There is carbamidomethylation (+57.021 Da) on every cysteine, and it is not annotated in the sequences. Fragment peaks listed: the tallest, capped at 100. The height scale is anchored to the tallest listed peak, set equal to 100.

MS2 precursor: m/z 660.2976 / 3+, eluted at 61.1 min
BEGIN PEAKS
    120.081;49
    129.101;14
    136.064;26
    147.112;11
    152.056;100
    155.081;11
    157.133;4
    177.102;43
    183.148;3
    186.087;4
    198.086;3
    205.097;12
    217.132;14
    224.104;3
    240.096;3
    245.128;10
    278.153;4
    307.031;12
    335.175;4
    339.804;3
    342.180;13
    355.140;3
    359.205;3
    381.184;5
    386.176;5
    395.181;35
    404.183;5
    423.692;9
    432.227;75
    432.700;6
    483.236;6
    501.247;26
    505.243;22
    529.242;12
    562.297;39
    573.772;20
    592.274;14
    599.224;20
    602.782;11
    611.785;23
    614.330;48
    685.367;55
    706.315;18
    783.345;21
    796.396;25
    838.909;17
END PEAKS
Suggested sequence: GFPPFYSNTGQAIS[Phospho]PGMK, probability 0.99
Modifications: phosphorylation on S14
Elemental formula: C87H128N21O28PS
Calculated monoisotopic mass: 1977.8696 Da
Matched intensity: 58%
Bonds covered: 7 of 17
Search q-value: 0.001
Measured neutral mass: 1977.871 Da
Peptide ends: one end was not made by the enzyme
Explained peaks: 147.11 is y(1); 278.15 is y(2); 335.18 is y(3); 432.23 is y(4); 599.22 is y(5); 783.35 is y(7); 205.10 is b(2); 129.10 is y(1)-H2O; 501.25 is y(5)-H3PO4; 614.33 is y(6)-H3PO4; 685.37 is y(7)-H3PO4; 838.91 is y(16)-H3PO4++; 177.10 is a(2); 155.08 is int(PG); 186.09 is int(GQ); 217.13 is int(FP-CO); 245.13 is int(FP); 342.18 is int(FPP); 505.24 is int(PPFY); 592.27 is int(PPFYS); 706.32 is int(PPFYSN); 120.08 is Imm-F

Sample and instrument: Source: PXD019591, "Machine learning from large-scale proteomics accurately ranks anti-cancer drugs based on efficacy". The sample analysed here came from Homo sapiens. Sample details: material: cancer cell line. Proteolytic enzyme: trypsin. MS instrument: Q Exactive Plus.